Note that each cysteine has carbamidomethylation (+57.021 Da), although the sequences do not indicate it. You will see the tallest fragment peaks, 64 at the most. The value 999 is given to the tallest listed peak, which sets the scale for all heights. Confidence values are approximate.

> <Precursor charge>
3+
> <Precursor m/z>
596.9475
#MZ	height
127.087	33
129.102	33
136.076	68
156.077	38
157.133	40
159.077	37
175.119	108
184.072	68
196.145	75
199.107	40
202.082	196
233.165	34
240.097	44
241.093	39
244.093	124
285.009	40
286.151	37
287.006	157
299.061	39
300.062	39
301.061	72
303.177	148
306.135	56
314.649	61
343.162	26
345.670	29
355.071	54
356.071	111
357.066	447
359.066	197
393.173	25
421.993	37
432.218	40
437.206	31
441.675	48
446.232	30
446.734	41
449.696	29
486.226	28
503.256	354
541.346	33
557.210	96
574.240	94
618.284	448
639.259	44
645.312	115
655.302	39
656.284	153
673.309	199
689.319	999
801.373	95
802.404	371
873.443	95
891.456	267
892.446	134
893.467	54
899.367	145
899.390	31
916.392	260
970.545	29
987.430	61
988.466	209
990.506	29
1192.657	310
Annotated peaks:
175.119	y1
244.093	internal QD
286.151	y2-NH3
303.177	y2
343.162	internal VQD
432.218	y3
449.696	b7-H2O(2+)
486.226	y4-NH3
503.256	y4
557.210	b4-NH3
574.240	b4
618.284	y5
645.312	a5
655.302	b5-H2O
656.284	b5-NH3
673.309	b5
689.319	y6
801.373	b6
802.404	y7
873.443	y8
899.367	b7-NH3
916.392	b7
987.430	b8
988.466	y9
Ranked matches:
1. QCK[Carbamyl]NVQDAIADAEQR (55%)
2. [Carbamyl]-QCKNVQDAIADAEQR (35%)
Positional isomers that this scan does not fully resolve.
Protein match: Keratin, type II cytoskeletal 2 epidermal (KRT2, P35908)

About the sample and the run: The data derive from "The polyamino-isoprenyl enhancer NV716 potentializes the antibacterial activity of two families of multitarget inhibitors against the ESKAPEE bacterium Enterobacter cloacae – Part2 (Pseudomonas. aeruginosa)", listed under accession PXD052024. Material from Pseudomonas aeruginosa BWHPSA046 was analysed. Protease for the digest: trypsin. MS/MS acquired on Q Exactive Plus. Fragment peaks have been charge-reduced to 1+ wherever their charge could be determined.